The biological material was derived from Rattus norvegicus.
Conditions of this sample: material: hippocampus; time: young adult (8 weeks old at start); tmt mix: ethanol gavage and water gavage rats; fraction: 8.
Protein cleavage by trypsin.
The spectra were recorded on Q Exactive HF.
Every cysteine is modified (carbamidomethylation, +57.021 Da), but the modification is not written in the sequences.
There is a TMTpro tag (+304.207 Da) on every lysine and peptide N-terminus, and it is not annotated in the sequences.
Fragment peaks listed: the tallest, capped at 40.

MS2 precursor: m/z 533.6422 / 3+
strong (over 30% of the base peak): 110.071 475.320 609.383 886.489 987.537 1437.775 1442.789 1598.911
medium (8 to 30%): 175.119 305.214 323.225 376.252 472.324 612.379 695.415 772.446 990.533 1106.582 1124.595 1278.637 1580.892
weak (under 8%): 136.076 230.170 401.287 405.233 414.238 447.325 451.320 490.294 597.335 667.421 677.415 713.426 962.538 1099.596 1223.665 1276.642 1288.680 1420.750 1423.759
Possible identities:
  AVHTNYHALLR: 99%
PTMs: only the fixed ones; Chemical formula: C66[13C]7H116N20[15N]2O18; Monoisotopic mass: 1597.9013 Da; Bonds covered: 9 of 10; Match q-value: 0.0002; Observed mass: 1597.905 Da; Order taken from the database: none
Annotation: 110.07 immonium H, 136.08 immonium Y, 175.12 y1, 305.21 cleaved tag, 376.25 b1, 401.29 y3, 405.23 b5-H2O 2+, 414.24 b5 2+, 447.33 a2, 472.32 y4, 475.32 b2, 609.38 y5, 612.38 b3, 695.42 b4-H2O, 713.43 b4, 772.45 y6, 886.49 y7, 962.54 a6, 987.54 y8, 990.53 b6, 1106.58 y9-H2O, 1124.60 y9, 1223.67 y10, 1598.91 prec